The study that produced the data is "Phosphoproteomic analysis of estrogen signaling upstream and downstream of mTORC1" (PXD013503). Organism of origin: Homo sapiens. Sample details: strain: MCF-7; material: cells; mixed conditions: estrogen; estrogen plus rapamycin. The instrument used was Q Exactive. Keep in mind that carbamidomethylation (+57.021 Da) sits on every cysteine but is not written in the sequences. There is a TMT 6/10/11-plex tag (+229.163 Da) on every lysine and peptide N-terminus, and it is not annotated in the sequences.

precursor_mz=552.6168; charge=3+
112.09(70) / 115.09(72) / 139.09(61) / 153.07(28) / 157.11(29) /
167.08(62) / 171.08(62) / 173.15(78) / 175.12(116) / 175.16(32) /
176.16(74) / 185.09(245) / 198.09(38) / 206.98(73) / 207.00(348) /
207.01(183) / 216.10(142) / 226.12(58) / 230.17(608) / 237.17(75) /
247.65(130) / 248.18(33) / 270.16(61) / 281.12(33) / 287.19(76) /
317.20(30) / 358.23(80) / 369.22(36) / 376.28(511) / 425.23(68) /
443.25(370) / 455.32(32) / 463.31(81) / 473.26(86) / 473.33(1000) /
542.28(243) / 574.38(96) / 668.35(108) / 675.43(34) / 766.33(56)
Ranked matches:
* GSS[+79.9663]PQNTTTPK (0.85)
* GS[+79.9663]SPQNTTTPK (0.15)
Formula: C61[13C]8H117N16[15N]2O26P
Calculated mass: 1654.8333 Da
Precursor error: -2.9 ppm
Intensity explained: 57%
Annotation, assuming the first: int. NT-18 = 198.09, int. NT = 216.10, int. PQ = 226.12, whole tag = 230.17, y2^2+ = 237.17, b1 = 287.19, y1 = 376.28, b3-98 = 443.25, y2-18 = 455.32, y2 = 473.33, y3 = 574.38, b5-98 = 668.35, y4 = 675.43, b5 = 766.33